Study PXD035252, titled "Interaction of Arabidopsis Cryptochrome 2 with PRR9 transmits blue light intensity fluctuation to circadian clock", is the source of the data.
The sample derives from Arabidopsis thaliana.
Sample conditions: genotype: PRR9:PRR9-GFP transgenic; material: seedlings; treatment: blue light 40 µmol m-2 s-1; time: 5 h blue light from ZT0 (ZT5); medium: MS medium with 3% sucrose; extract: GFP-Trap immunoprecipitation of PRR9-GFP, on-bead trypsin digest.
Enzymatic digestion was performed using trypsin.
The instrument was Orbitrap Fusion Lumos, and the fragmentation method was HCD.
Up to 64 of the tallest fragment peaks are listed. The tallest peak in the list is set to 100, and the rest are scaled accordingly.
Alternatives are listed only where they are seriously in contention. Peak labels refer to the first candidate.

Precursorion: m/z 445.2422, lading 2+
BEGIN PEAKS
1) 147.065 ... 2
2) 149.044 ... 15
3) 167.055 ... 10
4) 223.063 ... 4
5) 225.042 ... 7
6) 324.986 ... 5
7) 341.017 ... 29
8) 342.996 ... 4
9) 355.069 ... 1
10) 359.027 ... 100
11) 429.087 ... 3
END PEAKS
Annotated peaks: -
Sequences that fit: {"LPFIDER": "possible, 60%"}
Neutral mass: 888.470 Da